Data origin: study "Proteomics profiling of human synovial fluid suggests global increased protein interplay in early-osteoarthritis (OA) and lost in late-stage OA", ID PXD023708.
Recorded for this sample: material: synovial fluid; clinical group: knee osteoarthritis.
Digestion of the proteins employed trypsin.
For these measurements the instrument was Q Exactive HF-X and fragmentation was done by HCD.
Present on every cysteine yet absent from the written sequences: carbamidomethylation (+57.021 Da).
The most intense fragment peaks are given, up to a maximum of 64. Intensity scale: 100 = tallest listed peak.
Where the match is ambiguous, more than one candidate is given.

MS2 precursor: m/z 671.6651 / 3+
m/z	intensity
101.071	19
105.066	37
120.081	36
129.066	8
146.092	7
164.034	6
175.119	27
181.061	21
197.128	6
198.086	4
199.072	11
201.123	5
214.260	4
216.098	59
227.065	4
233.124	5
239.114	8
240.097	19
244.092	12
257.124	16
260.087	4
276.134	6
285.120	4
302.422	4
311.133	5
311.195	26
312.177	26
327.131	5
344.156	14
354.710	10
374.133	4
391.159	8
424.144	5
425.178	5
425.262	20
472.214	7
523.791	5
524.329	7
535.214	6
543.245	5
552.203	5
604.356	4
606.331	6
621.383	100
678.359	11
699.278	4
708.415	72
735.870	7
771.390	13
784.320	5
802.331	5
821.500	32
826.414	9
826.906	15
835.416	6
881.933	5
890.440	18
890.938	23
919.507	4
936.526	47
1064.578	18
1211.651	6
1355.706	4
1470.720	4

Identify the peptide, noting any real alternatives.
SQQQADGSFQDLSPVIHR [almost certain]

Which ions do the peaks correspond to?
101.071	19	imm(Q)
105.066	37	unassigned
120.081	36	imm(F)
129.066	8	unassigned
146.092	7	unassigned
164.034	6	unassigned
175.119	27	y1+
181.061	21	unassigned
197.128	6	int PV
198.086	4	b2-H2O+
199.072	11	b2-NH3+
201.123	5	int LS
214.260	4	unassigned
216.098	59	b2+
227.065	4	unassigned
233.124	5	unassigned
239.114	8	unassigned
240.097	19	unassigned
244.092	12	int QD
257.124	16	int QQ
260.087	4	int DGS
276.134	6	int FQ
285.120	4	unassigned
302.422	4	unassigned
311.133	5	unassigned
311.195	26	y5++
312.177	26	y2+
327.131	5	b3-NH3+
344.156	14	b3+
354.710	10	y6++
374.133	4	unassigned
391.159	8	int FQD
424.144	5	unassigned
425.178	5	unassigned
425.262	20	y3+
472.214	7	b4+
523.791	5	y9-H2O++
524.329	7	y4+
535.214	6	unassigned
543.245	5	unassigned
552.203	5	unassigned
604.356	4	y5-NH3+
606.331	6	y10++
621.383	100	y5+
678.359	11	y12++
699.278	4	unassigned
708.415	72	y6+
735.870	7	y13++
771.390	13	y14++
784.320	5	b8-H2O+
802.331	5	b8+
821.500	32	y7+
826.414	9	y15-H2O++
826.906	15	y15-NH3++
835.416	6	y15++
881.933	5	unassigned
890.440	18	y16-H2O++
890.938	23	y16-NH3++
919.507	4	y8-NH3+
936.526	47	y8+
1064.578	18	y9+
1211.651	6	y10+
1355.706	4	y12+
1470.720	4	y13+

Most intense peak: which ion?
m/z 621.383 is due to y5+, that is, the last 5 residues (PVIHR), charge 1+.

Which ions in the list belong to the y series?
y1, y2, y3, y4, y5, y6, y7, y8, y9, y10, y12, y13, y14 and y15.

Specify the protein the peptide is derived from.
Complement C4-B (C4B, P0C0L5), residues 1109 to 1126.

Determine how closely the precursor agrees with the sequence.
The calculated m/z equals 671.6643; accordingly, the error equals +1.1 ppm.